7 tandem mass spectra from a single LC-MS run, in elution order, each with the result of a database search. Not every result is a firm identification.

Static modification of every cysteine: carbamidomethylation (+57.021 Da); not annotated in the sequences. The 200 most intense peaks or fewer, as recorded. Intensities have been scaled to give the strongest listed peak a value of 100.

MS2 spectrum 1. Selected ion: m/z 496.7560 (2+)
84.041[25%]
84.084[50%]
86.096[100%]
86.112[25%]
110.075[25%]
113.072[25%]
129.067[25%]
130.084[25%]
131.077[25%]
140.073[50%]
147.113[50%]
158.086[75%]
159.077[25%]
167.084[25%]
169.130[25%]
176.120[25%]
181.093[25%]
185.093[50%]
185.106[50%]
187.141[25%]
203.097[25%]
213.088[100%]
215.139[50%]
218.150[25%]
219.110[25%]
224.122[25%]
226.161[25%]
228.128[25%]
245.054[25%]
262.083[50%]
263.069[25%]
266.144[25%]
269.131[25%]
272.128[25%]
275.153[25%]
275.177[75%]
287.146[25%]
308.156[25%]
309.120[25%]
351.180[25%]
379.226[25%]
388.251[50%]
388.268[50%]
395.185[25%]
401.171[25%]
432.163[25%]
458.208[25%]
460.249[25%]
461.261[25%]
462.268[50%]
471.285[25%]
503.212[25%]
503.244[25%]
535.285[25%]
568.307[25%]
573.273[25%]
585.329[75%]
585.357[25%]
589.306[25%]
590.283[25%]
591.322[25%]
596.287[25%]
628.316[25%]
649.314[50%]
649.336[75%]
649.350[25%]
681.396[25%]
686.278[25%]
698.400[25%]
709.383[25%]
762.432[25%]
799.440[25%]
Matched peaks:
y1	147.113
y2	218.150
y3	275.177
y4	388.251
y5	535.285
y6	649.336
y7	762.432
b4	458.208
y1-NH3	130.084
y6-CH4SO	585.329
b2-H2O	213.088
a2	203.097
immonium K-NH3	84.084
immonium L/I	86.096
Ranking:
  ETINM[Oxidation]IGAK: 0.99
Molecular formula: C41H73N11O15S; Calculated mass: 991.5008 Da; Share of listed intensity explained: 30%; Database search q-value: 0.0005

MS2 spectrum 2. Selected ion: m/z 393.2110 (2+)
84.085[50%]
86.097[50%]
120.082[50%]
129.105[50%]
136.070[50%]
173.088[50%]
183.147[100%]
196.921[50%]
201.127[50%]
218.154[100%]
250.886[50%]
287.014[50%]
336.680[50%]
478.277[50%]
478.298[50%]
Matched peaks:
y2	173.088
immonium L/I	86.097
Ranking:
  KIEQNGP: 0.60

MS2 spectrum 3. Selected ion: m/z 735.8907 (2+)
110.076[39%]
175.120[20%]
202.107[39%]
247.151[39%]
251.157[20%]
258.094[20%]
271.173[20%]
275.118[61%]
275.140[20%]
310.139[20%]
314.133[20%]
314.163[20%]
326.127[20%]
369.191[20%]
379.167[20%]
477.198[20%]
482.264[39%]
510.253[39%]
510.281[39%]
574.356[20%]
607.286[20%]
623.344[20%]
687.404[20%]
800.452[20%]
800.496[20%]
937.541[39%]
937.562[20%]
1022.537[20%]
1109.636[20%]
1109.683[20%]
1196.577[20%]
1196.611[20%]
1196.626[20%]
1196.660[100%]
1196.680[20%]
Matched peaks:
y1	175.120
y6	687.404
y7	800.496
y8	937.562
y10	1109.636
y11	1196.680
b2	275.118
y2-NH3	271.173
Ranking:
  HHSATHLLQSALR: 0.99
Molecular formula: C63H103N23O18; Calculated mass: 1469.7851 Da; Share of listed intensity explained: 21%; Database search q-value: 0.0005; Protein's organism: Helicobacter pylori

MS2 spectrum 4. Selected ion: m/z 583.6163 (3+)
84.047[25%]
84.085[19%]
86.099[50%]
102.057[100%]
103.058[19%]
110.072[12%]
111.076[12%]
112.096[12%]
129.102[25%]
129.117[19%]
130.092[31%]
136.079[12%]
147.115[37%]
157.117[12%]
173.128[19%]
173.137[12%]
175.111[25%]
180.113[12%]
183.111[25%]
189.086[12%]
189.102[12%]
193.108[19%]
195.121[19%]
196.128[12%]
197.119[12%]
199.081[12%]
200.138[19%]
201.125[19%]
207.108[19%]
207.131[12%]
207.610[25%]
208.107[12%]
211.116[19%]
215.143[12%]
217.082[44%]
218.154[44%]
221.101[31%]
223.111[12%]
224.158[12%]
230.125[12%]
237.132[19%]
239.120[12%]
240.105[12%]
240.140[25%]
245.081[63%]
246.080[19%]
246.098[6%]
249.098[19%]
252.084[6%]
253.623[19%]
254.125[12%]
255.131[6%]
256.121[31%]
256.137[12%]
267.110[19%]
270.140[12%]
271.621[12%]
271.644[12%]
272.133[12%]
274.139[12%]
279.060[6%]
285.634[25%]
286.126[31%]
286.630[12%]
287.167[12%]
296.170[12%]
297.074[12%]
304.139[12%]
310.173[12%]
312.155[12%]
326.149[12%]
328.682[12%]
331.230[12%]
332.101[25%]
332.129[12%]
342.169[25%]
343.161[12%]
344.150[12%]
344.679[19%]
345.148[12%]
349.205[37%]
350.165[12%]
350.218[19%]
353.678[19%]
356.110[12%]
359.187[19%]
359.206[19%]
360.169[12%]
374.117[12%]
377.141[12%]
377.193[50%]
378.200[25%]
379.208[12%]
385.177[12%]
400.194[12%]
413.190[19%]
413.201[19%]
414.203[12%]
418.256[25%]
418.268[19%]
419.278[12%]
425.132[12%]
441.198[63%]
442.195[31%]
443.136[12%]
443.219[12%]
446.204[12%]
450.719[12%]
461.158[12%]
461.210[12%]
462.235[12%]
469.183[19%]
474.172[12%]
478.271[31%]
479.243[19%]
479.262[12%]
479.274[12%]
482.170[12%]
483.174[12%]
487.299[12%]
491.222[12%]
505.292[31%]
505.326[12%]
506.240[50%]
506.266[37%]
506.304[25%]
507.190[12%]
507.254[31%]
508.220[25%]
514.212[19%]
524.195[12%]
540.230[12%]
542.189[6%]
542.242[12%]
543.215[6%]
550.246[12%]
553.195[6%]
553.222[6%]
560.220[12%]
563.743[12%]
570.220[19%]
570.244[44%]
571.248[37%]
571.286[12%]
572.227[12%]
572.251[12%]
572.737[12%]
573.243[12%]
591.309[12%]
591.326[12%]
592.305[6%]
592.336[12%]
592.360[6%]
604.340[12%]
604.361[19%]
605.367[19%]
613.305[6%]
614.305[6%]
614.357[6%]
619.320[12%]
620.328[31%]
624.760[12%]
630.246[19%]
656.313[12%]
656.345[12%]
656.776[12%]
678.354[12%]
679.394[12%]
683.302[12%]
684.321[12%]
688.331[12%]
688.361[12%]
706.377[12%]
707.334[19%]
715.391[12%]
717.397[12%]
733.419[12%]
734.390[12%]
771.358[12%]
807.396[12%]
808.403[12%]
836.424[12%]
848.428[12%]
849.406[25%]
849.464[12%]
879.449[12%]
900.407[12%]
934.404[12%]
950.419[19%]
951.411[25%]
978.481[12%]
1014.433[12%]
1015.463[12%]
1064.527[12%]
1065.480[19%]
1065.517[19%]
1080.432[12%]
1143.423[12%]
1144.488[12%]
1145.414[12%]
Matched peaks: no assignments
Ranking: not identified

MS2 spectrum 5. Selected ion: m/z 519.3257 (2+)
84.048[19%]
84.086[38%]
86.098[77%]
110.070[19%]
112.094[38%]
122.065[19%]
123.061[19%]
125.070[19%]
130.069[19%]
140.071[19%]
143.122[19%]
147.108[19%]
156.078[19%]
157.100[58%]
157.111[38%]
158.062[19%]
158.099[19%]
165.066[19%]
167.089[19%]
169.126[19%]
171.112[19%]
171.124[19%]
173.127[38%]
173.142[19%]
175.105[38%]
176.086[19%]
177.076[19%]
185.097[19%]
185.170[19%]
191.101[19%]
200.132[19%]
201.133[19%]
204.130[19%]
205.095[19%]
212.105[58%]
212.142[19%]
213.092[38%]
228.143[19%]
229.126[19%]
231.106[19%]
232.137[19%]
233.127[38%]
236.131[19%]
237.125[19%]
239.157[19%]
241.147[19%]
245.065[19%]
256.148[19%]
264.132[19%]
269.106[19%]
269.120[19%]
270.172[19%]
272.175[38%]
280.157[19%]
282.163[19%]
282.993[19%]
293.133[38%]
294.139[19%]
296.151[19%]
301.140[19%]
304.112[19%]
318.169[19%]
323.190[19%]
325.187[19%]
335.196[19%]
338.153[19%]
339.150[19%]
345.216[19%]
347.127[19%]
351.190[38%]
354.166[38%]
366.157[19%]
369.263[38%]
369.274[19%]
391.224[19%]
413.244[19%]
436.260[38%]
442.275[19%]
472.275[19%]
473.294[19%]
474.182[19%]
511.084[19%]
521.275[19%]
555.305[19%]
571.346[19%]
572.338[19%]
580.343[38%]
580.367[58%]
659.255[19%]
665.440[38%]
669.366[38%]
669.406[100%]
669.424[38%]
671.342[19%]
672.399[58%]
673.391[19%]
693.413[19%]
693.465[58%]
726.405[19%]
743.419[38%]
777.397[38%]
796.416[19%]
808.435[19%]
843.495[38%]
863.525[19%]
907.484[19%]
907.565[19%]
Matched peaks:
y2	232.137
y3	345.216
y5	572.338
y6	669.406
y6++	335.196
y7++	413.244
b3	369.263
b5	580.367
b6	693.465
b8	863.525
y5-NH3	555.305
y7-NH3	808.435
y8-NH3	907.565
b5-NH3++	282.163
a2	185.170
a6	665.440
immonium L/I	86.098
Ranking:
  LVRPNIIGR: 0.99
Molecular formula: C46H84N16O11; Calculated mass: 1036.6505 Da; Share of listed intensity explained: 21%; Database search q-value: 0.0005

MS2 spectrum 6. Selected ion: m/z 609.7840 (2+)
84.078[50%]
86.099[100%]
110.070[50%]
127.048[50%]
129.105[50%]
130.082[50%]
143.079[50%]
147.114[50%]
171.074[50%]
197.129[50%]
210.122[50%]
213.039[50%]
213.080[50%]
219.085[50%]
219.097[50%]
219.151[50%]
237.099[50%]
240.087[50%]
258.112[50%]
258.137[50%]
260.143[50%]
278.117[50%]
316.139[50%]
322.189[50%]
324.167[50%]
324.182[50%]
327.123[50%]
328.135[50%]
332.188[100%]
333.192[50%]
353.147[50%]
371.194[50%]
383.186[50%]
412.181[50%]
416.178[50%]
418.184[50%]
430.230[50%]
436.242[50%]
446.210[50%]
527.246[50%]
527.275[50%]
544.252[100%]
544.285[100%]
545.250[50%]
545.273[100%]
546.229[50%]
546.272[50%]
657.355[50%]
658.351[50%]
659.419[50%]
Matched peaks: no assignments
Ranking: unknown

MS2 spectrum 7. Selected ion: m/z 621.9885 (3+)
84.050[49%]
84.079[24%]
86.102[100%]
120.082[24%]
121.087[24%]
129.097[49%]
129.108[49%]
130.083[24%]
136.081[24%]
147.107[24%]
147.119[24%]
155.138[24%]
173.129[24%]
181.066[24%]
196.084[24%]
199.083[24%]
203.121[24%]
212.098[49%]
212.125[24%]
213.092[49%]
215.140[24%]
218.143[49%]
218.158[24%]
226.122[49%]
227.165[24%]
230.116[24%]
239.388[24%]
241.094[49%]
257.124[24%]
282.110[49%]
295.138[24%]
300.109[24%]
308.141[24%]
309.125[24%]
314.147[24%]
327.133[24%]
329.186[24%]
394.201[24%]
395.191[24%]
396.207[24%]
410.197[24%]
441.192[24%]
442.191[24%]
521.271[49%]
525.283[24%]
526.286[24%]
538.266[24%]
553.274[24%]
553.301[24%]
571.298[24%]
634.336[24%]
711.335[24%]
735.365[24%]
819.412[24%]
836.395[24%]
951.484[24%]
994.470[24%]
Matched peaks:
y1	147.107
y2	218.143
y5	521.271
y6	634.336
y7	735.365
y8	836.395
y9	951.484
b5	571.298
y1-H2O	129.097
y1-NH3	130.083
y3-H2O	329.186
y8-NH3	819.412
y8-NH3++	410.197
b3-H2O	327.133
b4-NH3	441.192
b5-H2O	553.301
a2	230.116
immonium K-NH3	84.079
Ranking:
  QESLLVDKDTTLSSEAK: 0.90
Molecular formula: C78H134N20O32; Calculated mass: 1862.9473 Da; Share of listed intensity explained: 30%; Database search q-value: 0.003

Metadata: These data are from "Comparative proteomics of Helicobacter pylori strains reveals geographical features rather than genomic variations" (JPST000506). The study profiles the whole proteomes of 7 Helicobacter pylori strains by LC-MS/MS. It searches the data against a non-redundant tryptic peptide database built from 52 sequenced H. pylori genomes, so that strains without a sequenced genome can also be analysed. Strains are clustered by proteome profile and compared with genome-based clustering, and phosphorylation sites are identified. Sample conditions: organism: Helicobacter pylori. Enzyme used for proteolysis: trypsin.